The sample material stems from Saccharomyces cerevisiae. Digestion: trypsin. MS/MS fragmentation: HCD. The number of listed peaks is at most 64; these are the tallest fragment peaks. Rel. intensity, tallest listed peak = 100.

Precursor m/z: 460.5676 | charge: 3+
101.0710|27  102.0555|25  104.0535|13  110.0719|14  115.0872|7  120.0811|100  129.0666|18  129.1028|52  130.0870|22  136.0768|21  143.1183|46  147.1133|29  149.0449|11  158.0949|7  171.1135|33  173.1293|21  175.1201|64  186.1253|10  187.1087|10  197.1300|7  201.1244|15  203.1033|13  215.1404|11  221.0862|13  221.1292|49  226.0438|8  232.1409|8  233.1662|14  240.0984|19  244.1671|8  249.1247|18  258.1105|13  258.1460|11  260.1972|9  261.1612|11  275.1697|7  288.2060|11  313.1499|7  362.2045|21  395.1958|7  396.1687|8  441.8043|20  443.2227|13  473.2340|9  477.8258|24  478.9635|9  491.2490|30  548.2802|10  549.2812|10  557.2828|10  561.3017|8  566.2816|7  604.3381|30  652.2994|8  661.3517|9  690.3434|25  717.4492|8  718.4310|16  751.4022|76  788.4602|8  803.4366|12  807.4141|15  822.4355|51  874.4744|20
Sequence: TFEQALEEERK
Confidence: high, 99%
Lower-ranked matches: none close
Chemical formula: C59H94N16O22; Calculated monoisotopic mass: 1378.6729 Da; Precursor mass error: +5.9 ppm; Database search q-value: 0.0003; Taxon: Saccharomyces cerevisiae; Precursor neutral mass: 1378.681 Da; Order taken from the database: T1-F2, E3-Q4, E8-R10
Ion assignments: 120.0811: imm F | 129.1028: y1-H2O | 221.1292: a2 | 147.1133: y1 | 101.0710: imm Q | 102.0555: imm E | 690.3434: b6 | 130.0870: y1-NH3 | 874.4744: y7 | 249.1247: b2 | 803.4366: y6 | 557.2828: y9-H2O 2+ | 561.3017: y4 | 566.2816: y9 2+
Apparently also in the isolation window: VAFLESQK (2+), giving 171.1135: b2 | 362.2045: y3 | 491.2490: y4 | 751.4022: y6 | 822.4355: y7